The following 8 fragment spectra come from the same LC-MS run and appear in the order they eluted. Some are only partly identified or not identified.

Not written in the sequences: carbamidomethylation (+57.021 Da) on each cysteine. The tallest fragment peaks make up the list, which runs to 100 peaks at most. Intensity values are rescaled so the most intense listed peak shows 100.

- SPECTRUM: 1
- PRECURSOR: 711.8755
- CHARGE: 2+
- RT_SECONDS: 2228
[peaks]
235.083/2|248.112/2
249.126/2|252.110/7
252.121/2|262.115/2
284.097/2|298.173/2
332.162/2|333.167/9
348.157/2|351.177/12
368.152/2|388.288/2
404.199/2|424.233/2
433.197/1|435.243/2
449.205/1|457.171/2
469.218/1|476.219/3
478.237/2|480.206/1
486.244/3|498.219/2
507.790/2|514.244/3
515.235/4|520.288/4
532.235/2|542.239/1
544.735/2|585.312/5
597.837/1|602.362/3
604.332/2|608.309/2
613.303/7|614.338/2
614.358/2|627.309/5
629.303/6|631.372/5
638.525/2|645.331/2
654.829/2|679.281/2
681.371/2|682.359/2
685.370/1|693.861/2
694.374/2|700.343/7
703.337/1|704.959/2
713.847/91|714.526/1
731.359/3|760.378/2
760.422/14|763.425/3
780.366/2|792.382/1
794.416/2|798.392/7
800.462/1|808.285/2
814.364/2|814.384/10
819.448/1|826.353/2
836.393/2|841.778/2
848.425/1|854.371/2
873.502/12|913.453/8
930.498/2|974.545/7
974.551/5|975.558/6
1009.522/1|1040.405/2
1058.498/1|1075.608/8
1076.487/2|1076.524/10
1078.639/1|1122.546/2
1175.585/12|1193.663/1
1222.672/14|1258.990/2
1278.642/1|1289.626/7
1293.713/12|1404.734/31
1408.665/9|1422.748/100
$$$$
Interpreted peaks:
348.157: b3
388.288: y3
449.205: b4
532.235: b5-H2O
614.358: y5-NH3
631.372: y5
645.331: b6-H2O
760.422: y6
792.382: b7
873.502: y7
974.551: y8
975.558: y8 M+1
1075.608: y9
1222.672: y10
1293.713: y11
1422.748: precursor
Best hit: EAFTTIENEKIK
ID confidence: 90%
Modifications: none
Error: -2.6 ppm
Cleavages seen: 8 of 11

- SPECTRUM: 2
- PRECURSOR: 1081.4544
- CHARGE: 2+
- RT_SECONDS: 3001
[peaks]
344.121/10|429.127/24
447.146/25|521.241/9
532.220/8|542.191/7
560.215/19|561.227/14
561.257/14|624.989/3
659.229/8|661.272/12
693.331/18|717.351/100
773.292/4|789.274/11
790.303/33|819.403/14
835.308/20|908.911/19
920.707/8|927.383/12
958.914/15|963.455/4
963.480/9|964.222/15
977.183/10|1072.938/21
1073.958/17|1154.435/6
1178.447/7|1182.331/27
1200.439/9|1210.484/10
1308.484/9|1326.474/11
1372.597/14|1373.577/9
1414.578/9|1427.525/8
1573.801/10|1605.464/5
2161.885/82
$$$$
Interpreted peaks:
429.127: b4-H2O
521.241: y4
560.215: b5
661.272: b6
717.351: y6
790.303: b7
908.911: y16²⁺
1072.938: precursor-NH3²⁺
1200.439: b10
1326.474: b12-H2O
1372.597: y12
1427.525: b13-H2O
2161.885: precursor
Best hit: DDDTITEYSCSGTPVDCVK
ID confidence: 90%
Modifications: only the fixed ones
Error: +5.3 ppm
Cleavages seen: 7 of 18

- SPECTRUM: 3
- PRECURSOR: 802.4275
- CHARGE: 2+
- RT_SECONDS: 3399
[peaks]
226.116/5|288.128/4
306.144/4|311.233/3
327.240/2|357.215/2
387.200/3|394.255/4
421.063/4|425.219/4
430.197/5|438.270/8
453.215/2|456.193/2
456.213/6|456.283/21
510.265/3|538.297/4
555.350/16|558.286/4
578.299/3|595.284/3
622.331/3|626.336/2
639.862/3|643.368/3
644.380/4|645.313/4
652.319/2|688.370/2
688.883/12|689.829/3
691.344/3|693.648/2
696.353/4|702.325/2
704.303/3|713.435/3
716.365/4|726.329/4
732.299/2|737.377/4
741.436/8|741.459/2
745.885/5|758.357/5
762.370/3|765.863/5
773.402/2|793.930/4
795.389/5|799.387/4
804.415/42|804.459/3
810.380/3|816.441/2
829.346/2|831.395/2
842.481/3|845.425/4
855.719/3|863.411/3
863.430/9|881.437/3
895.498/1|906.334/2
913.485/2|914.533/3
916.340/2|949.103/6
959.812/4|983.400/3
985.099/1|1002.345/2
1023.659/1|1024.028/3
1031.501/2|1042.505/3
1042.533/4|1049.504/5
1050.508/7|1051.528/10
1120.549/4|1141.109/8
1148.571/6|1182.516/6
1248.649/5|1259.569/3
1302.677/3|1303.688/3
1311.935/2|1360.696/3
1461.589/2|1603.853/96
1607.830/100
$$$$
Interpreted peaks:
357.215: b3
438.270: b4-H2O
456.283: b4
555.350: b5
688.370: y12²⁺
691.344: y6
713.435: a6
737.377: y13-NH3²⁺
741.436: b6
745.885: y13²⁺
762.370: y7
793.930: precursor-NH3²⁺
842.481: b7
845.425: y8-H2O
863.430: y8
895.498: b8-H2O
1031.501: y9-H2O
1049.504: y9
1050.508: y9 M+1
1148.571: y10
1303.688: b11
1360.696: b12
1603.853: precursor
Best hit: LDKVVWTANEFGPK
ID confidence: 99%
Modifications: none
Error: -0.1 ppm
Cleavages seen: 10 of 13

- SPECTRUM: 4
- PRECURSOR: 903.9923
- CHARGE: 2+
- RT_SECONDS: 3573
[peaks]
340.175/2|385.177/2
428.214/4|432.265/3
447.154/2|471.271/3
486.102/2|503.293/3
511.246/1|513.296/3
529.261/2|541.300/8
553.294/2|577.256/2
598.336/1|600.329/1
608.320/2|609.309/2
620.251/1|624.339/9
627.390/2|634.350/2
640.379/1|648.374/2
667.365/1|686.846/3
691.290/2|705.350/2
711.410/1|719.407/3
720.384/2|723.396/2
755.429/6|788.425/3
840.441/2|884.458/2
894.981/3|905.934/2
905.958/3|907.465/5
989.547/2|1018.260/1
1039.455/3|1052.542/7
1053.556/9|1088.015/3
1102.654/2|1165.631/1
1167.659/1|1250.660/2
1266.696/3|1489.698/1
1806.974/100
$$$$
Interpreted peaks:
428.214: b4
432.265: y3
503.293: y4
541.300: b5
624.339: b6-H2O
705.350: y6
755.429: b7
894.981: precursor-H2O²⁺
989.547: b9
1052.542: y9
1165.631: y10
1266.696: y11
1806.974: precursor
Best hit: ENLALTLPHLSDAERK
ID confidence: 99%
Modifications: none
Error: +3.6 ppm
Cleavages seen: 8 of 15

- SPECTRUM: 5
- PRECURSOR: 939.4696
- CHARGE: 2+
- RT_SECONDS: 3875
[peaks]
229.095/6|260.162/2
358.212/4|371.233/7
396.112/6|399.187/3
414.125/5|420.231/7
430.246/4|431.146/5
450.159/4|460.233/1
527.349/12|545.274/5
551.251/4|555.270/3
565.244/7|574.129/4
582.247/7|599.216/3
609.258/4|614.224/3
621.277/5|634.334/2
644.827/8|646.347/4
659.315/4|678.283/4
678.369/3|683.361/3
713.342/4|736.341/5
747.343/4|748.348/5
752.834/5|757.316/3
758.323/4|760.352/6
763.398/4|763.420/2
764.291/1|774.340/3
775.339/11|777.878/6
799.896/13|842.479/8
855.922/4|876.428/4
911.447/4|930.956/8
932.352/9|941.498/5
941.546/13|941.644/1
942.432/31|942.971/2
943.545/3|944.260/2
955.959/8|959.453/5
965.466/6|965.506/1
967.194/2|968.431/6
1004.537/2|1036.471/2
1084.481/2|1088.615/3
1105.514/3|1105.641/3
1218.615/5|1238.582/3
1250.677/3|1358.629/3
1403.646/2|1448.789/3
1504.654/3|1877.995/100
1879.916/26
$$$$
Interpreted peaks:
229.095: b2
414.125: b4-NH3
431.146: b4
527.349: y5
609.258: b6-H2O
757.316: b7-NH3
774.340: b7
842.479: y8
930.956: precursor-NH3²⁺
941.546: y9
1036.471: b9
Best hit: NNSDPVFYVNSNPAVLK
ID confidence: 90%
Modifications: none
Error: -3.9 ppm
Cleavages seen: 6 of 16

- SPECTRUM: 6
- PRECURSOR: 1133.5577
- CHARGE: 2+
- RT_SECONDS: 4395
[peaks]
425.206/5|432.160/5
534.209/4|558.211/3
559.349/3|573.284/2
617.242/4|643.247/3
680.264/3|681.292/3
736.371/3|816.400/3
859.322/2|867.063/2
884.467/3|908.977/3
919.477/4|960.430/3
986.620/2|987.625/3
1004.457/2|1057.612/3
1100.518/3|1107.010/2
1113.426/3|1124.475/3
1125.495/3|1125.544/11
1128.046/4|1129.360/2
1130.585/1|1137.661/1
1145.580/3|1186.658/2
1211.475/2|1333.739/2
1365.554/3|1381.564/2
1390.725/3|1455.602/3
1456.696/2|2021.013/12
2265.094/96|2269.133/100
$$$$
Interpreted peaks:
432.160: b4
559.349: y5
643.247: b6-H2O
859.322: b8-NH3
908.977: y17-H2O²⁺
1057.612: y10
1186.658: y11
1333.739: y12
1381.564: b13
2021.013: y19
Best hit: NMGETQNTGFEATLNVVAIEK
ID confidence: 90%
Modifications: none
Error: +2.7 ppm
Cleavages seen: 7 of 20

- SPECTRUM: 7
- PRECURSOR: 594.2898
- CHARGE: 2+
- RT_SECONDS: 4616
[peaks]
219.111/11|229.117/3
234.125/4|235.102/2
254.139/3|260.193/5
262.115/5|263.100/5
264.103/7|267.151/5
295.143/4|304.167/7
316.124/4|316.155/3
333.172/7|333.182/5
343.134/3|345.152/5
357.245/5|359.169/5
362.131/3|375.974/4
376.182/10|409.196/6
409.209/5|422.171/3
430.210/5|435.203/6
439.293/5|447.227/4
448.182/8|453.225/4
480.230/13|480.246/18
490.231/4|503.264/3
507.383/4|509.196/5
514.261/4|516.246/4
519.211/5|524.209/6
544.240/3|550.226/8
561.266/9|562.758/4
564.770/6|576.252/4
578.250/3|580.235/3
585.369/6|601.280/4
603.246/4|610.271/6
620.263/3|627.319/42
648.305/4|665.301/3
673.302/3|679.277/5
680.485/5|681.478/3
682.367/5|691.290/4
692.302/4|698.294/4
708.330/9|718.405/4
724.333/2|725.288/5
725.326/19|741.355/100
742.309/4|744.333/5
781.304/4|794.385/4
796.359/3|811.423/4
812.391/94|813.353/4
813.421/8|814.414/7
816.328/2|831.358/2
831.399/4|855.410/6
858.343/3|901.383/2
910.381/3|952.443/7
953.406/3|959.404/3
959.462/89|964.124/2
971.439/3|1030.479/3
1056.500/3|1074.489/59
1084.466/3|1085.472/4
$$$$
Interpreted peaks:
229.117: b2
376.182: b3
447.227: b4
448.182: AQM(ox)T internal
480.230: y8²⁺
724.333: y6-NH3
741.355: y6
794.385: y7-H2O
812.391: y7
959.462: y8
Best hit: EVFAQM(ox)TAFK
ID confidence: 80%

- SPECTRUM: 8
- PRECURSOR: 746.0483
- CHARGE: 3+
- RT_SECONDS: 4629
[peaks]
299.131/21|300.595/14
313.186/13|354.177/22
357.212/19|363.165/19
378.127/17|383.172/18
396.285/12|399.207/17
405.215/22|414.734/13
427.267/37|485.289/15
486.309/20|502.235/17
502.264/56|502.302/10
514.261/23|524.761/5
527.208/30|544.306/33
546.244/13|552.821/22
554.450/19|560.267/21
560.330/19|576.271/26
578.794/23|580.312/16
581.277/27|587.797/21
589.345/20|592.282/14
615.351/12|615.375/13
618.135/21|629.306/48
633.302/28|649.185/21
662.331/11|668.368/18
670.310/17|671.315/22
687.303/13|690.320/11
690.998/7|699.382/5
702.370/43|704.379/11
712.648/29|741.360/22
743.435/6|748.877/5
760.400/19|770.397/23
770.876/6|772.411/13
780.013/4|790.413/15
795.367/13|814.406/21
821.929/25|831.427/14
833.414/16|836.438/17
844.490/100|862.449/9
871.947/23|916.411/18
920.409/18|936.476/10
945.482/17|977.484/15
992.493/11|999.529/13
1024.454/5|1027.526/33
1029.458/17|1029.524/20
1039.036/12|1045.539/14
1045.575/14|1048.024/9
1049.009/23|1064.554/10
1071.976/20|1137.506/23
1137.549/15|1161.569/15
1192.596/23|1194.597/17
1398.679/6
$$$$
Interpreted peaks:
399.207: b4
502.264: y6
587.797: y12-H2O²⁺
615.351: y7
633.302: b6
687.303: b7-NH3
702.370: y8
936.476: y10
945.482: b9
1027.526: b10-NH3
1064.554: y11
1192.596: y12
Best hit: GNNLYAAQIVQQFSSLGGPGSK
ID confidence: 90%
Modifications: none
Error: -2.4 ppm
Cleavages seen: 9 of 21

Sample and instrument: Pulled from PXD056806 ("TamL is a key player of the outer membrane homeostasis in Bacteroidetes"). Source organism: Flavobacterium johnsoniae. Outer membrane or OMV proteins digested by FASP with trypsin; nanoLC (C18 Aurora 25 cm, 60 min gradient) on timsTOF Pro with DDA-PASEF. Sample details: medium: CYE medium. Cleavage enzyme: trypsin. The mass spectrometer used for acquisition was timsTOF Pro.